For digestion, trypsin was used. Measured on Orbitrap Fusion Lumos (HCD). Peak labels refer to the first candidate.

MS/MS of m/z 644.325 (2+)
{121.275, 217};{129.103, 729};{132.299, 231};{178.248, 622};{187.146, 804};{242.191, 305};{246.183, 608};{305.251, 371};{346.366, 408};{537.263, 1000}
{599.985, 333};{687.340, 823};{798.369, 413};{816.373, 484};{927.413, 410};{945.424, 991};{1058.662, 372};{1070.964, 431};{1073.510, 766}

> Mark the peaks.
129.103 (y1-H2O); 187.146 (a2); 246.183 (y2); 537.263 (y9++); 687.340 (y6); 798.369 (y7-H2O); 816.373 (y7); 927.413 (y8-H2O); 945.424 (y8); 1073.510 (y9)

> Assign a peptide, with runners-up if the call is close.
TLKEEPDNDVK (very strong)

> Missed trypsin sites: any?
The peptide has 1, after K3.

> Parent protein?
Delta(3),Delta(2)-enoyl-CoA isomerase (ech-4, Q09603), residues 38 to 48.

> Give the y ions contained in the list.
y2, y6, y7, y8 and y9.